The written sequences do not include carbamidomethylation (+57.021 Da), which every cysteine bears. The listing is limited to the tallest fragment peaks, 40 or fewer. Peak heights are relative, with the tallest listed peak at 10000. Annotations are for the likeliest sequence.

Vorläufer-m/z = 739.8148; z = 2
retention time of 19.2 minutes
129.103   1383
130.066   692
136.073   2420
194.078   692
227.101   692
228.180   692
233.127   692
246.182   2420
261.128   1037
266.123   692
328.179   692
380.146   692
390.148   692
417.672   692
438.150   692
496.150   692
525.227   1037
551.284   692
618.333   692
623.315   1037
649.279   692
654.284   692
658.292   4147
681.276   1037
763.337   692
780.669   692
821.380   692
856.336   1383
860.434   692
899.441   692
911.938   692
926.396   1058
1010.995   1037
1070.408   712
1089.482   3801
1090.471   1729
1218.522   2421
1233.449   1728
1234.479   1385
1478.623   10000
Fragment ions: 658.29: y11 2+; 1089.48: y9; 1218.52: y10; 136.07: Imm-Y; 246.18: y2; 1233.45: b10; 129.10: y1-H2O; 856.34: b7; 926.40: y8; 261.13: b2; 623.32: y5; 233.13: a2; 649.28: y11-H2O 2+; 654.28: b5
Sequence: YPEYTSDFDDVK, fairly high, 90%
Monoisotopic mass: 1477.6249 Da
Error: -6.7 ppm
Share of listed intensity explained: 45%
Cleavages seen: 7 of 11
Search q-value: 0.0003
Stretches of unproven order: S6-D7, F8-D10, V11-K12

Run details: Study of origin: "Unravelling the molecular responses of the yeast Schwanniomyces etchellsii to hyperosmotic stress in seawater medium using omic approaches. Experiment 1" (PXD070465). Experimental condition: organism: Schwanniomyces etchellsii; strain: CECT 11406; material: yeast cells. Peptides were generated by digestion with trypsin. Mass spectrometer used: TripleTOF 6600+.